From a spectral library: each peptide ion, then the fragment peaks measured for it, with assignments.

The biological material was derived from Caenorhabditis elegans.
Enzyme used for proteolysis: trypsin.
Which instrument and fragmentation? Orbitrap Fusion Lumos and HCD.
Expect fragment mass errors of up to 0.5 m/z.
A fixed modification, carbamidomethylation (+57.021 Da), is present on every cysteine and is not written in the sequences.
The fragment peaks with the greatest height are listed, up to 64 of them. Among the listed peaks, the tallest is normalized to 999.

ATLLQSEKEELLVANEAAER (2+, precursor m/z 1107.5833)
    268.16[580] <b3-H2O>
    269.23[84]
    286.23[228] <b3>
    287.22[77]
    304.10[55] <y2>
    328.11[71]
    371.24[164] <a4>
    375.24[100] <y3>
    399.21[317] <b4>
    400.28[81] <b4 iso1>
    414.19[60]
    416.36[61]
    446.30[207] <y4>
    484.26[67]
    527.52[126] <b5>
    575.39[242] <y5>
    586.28[66] <a6>
    596.38[83] <b6-H2O>
    597.34[65]
    613.31[56]
    614.38[79] <b6>
    615.36[54]
    689.38[164] <y6>
    690.37[187]
    726.39[63] <b7-NH3>
    736.93[82]
    743.24[176] <b7 or y7-NH3>
    760.44[695] <y7>
    761.50[301] <y7 iso1>
    844.87[195]
    859.41[437] <y8>
    860.41[371]
    871.48[85] <b8>
    900.17[169]
    908.94[294]
    957.05[93]
    965.42[333] <y17²⁺>
    972.49[385] <y9>
    973.55[295] <y9 iso1>
    983.23[57]
    993.63[58]
    1000.47[131] <b9>
    1001.44[125]
    1021.98[268]
    1071.46[69]
    1072.57[85]
    1085.68[266] <y10>
    1086.58[217] <y10 iso1>
    1090.40[61]
    1098.25[53]
    1099.26[999]
    1103.07[79]
    1129.59[135] <b10>
    1130.66[150]
    1214.64[244] <y11>
    1215.63[277]
    1242.61[91] <b11>
    1243.74[113]
    1327.40[86]
    1343.66[237] <y12>
    1344.58[547]
    1345.34[118]
    1355.63[86] <b12>
    1356.77[186]
Certainty: very high

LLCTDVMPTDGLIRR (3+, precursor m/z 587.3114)
    203.14[19]
    227.19[109] <b2>
    234.17[20]
    246.09[16]
    258.17[14]
    262.20[24]
    307.87[83] <y5²⁺>
    314.33[25]
    316.16[33]
    359.17[24] <a3>
    377.23[51]
    387.24[30] <b3>
    397.40[15]
    415.53[15]
    448.11[20]
    455.87[20]
    459.08[16]
    464.31[130] <y8²⁺>
    464.98[39]
    475.58[35]
    476.25[49]
    506.09[49]
    512.09[55] <y13³⁺>
    513.26[14]
    521.13[17]
    529.95[142] <y9²⁺>
    544.10[15]
    550.11[14]
    569.55[16]
    575.71[19]
    579.55[259] <y10²⁺>
    597.27[20]
    607.27[29]
    614.54[159] <y5>
    615.63[21] <y5 iso1>
    621.28[18]
    626.89[19]
    636.97[318] <y11²⁺>
    638.33[17]
    665.63[25]
    678.60[18]
    683.63[16]
    687.64[462] <y12²⁺>
    692.32[18]
    704.29[15]
    713.09[70]
    731.77[23]
    735.66[24]
    751.25[20]
    758.28[30]
    758.91[77]
    759.57[18]
    766.97[29]
    767.62[999] <y13²⁺>
    768.64[18]
    769.27[18]
    800.43[22]
    824.20[168] <y14²⁺>
    866.60[15]
    910.51[58] <y8-NH3>
    911.55[15] <y8-NH3 iso1>
    927.53[36] <y8>
    928.56[18] <y8 iso1>
    1041.46[16]
Certainty: very high

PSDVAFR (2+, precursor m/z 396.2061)
    210.05[20]
    219.17[16]
    282.08[31] <b3-H2O>
    286.24[21]
    300.18[93] <b3>
    302.17[36]
    305.13[89] <y2-NH3>
    322.17[40] <y2>
    371.25[29] <a4>
    373.24[42]
    376.22[57] <y3-NH3>
    393.22[129] <y3>
    399.16[15] <b4>
    475.30[18]
    492.32[403] <y4>
    493.15[39] <y4 iso1>
    502.30[11]
    520.24[11]
    573.38[13]
    590.30[13]
    607.36[352] <y5>
    608.24[23] <y5 iso1>
    660.39[22]
    664.37[14]
    676.31[58] <y6-H2O>
    677.34[18]
    694.35[999] <y6>
    695.28[72] <y6 iso1>
    704.33[32]
Certainty: very high

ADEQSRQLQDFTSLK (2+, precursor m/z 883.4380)
    244.11[50]
    260.29[72] <y2>
    340.13[39]
    347.26[148] <y3>
    444.52[48]
    448.29[104] <y4>
    586.36[132] <b10²⁺>
    595.41[192] <y5>
    597.26[165]
    606.28[53]
    611.63[217]
    646.10[38]
    651.63[56]
    659.87[51]
    673.11[73]
    679.14[40]
    687.29[51] <b6>
    701.34[44]
    710.53[101] <y6 or b12²⁺>
    723.05[43]
    725.92[52] <y12²⁺>
    735.76[86]
    736.71[43]
    745.09[80]
    750.22[39]
    754.05[70]
    781.45[56]
    787.15[49]
    790.44[434] <y13²⁺>
    815.33[68] <b7>
    816.41[38] <b7 iso1>
    817.83[58]
    837.24[42]
    838.73[82]
    839.60[42]
    860.52[94]
    861.32[48]
    863.21[190]
    865.23[40]
    866.17[75]
    869.22[999]
    870.34[46]
    872.13[123]
    874.37[180] <p-H2O²⁺>
    875.05[96]
    877.64[591]
    878.65[66]
    886.13[69]
    887.48[39]
    895.39[45]
    908.18[62]
    911.72[44]
    916.83[75]
    917.49[83]
    924.92[49]
    928.44[138] <b8>
    951.48[72] <y8>
    971.92[47]
    985.18[70]
    1024.66[55]
    1056.30[89]
    1171.44[260] <b10>
    1172.91[60]
    1318.65[113] <b11>
Certainty: very high

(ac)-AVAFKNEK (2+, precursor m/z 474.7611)
    213.19[361] <b2>
    219.11[32]
    240.11[19]
    244.10[29]
    250.98[36]
    258.22[38] <y2-H2O>
    264.02[22]
    265.81[54]
    276.18[97] <y2>
    284.20[207] <b3>
    329.17[22]
    333.17[126] <y5²⁺>
    347.25[27]
    355.06[27]
    359.60[20]
    368.72[519] <y6²⁺>
    372.26[35] <y3-H2O>
    373.20[80] <y3-NH3>
    390.23[307] <y3>
    400.18[25]
    409.44[20]
    418.27[416] <y7²⁺>
    419.41[19]
    431.41[45]
    453.90[32]
    456.97[30]
    457.93[23]
    461.26[42]
    463.05[19]
    465.80[31]
    493.34[24]
    496.99[22]
    500.36[58] <y4-H2O>
    501.34[43]
    511.54[20]
    518.37[289] <y4>
    519.37[64] <y4 iso1>
    521.51[28]
    529.68[18]
    537.43[21]
    554.74[19]
    558.42[18]
    572.53[32]
    573.35[29]
    590.31[73]
    597.75[19]
    608.33[29]
    630.30[21]
    647.34[55] <y5-H2O>
    648.19[20] <y5-H2O iso1>
    648.87[27]
    655.26[21]
    665.36[580] <y5>
    666.40[26] <y5 iso1>
    673.41[32] <b6>
    689.32[27]
    701.39[25]
    718.39[62] <y6-H2O>
    719.39[54]
    736.43[999] <y6>
    737.55[63] <y6 iso1>
    802.58[35] <b7>
    820.40[29]
    835.42[143] <y7>
Certainty: very high